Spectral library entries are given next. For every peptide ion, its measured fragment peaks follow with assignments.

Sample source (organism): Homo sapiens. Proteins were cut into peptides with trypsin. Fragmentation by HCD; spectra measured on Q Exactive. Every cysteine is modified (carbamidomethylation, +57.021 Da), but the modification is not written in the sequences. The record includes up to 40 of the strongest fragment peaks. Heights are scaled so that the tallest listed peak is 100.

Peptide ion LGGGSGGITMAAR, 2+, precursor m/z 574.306
84.045/8
84.082/14
86.097/100 Imm-L/I
88.041/6
101.072/9
102.057/9
110.073/15
120.082/20
129.104/24
130.088/8
136.077/13
143.120/6 a_2
147.115/14
156.080/8
171.114/18 b_2
175.121/16 y_1
187.074/6
199.112/6
228.139/9 b_3
229.094/9
241.095/6
251.105/15
328.155/7
376.172/7
424.228/9
448.244/6 y_4
492.235/9
539.269/7
549.289/25 y_5
610.300/7
662.373/8 y_6
709.376/7
719.399/13 y_7
776.413/25 y_8
777.433/9
863.463/12 y_9
869.474/7
920.480/10 y_10
977.499/11 y_11
1034.514/23 y_12
Confidence: 99%

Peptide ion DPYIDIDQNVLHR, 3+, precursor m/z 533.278
110.073/33 Imm-H
120.082/31
129.104/32
130.087/16
136.077/100 Imm-Y
147.116/27
159.095/10
175.121/40 y_1
183.151/13
185.094/46 a_2
201.126/36 int(ID-CO)
213.091/27 b_2
229.122/20 int(ID)
249.163/30
271.112/10
305.187/13
312.183/29 y_2
375.212/12 y_6-NH3^2
376.153/26 b_3
392.190/12
425.268/57 y_3
441.241/12 y_7^2
476.271/33
489.250/14
497.781/9 y_8^2
524.341/19 y_4
555.297/28 y_9^2
604.284/12
611.836/13 y_10^2
638.387/26 y_5
693.374/11 y_11^2
717.352/9 b_6
746.428/13
749.411/10 y_6-NH3
766.438/20 y_6
864.437/12 y_7-NH3
881.458/33 y_7
882.482/11
951.529/9
1109.572/19 y_9
Confidence: 99%

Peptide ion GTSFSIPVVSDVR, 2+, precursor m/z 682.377
101.072/7
104.054/34
110.073/6
120.082/46 Imm-F
129.104/26
130.087/7
136.077/17
147.115/15
173.130/6
175.121/7 y_1
199.183/9
201.125/9
204.136/7
207.115/15
218.153/8
235.110/46
242.153/6
244.168/7
260.108/10
263.103/7
274.190/18 y_2
298.140/7
333.179/6
347.166/7
375.168/8 b_4-H2O
432.256/6
575.308/7 y_5
771.445/100 y_7
788.424/12
848.466/6
884.516/8 y_8
885.526/11
887.499/14
891.972/6
892.401/6
941.473/7
958.530/20
971.552/21 y_9
976.519/10
1105.599/10
Confidence: 99%